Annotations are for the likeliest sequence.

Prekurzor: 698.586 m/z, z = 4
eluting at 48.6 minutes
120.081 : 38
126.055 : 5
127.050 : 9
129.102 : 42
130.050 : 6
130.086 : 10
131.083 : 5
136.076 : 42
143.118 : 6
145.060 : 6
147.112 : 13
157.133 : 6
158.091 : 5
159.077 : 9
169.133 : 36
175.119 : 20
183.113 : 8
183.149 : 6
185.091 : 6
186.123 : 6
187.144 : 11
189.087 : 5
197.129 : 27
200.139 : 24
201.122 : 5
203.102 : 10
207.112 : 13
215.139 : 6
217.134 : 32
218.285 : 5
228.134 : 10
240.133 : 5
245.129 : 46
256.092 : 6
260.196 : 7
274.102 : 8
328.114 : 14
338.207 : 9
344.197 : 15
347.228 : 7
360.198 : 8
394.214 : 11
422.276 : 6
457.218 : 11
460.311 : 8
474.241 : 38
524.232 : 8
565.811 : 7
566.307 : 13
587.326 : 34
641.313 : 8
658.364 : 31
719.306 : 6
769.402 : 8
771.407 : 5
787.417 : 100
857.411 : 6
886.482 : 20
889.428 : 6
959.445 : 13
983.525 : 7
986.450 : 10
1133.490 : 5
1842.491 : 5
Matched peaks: y1 +R at 175.119, y3 +NA at 360.198, y4 +N at 474.241, y5 +I at 587.326, y6 +A at 658.364, y7 +E at 787.417, y9 +GD at 959.445, b2 +GS at 145.060, b3 +E at 274.102, b9 at 857.411, b10 +E at 986.450, y1-NH3 at 158.091, y4-NH3 at 457.218, y7-H2O at 769.402, b2-H2O at 127.050, b3-H2O at 256.092, imm(F) at 120.081
Peptide: GSEAARVGEEFGKEVNATGDEAINNAR
ID confidence: probable, 90%
Modified residues: none; Molecular formula: C114H183N37O45; Monoisotopic mass: 2790.3169 Da; Share of listed intensity explained: 38%; Bond coverage: 11 of 26; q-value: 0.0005; Observed mass: 2790.315 Da; Stretches of unproven order: G1-S2, A4-E9, F11-T18, G19-D20, N25-A26

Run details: Recorded for this sample: material: conidial surface peptides (trypsin shaving); medium: potato dextrose agar. For digestion, trypsin was used. The data come from Q Exactive HF.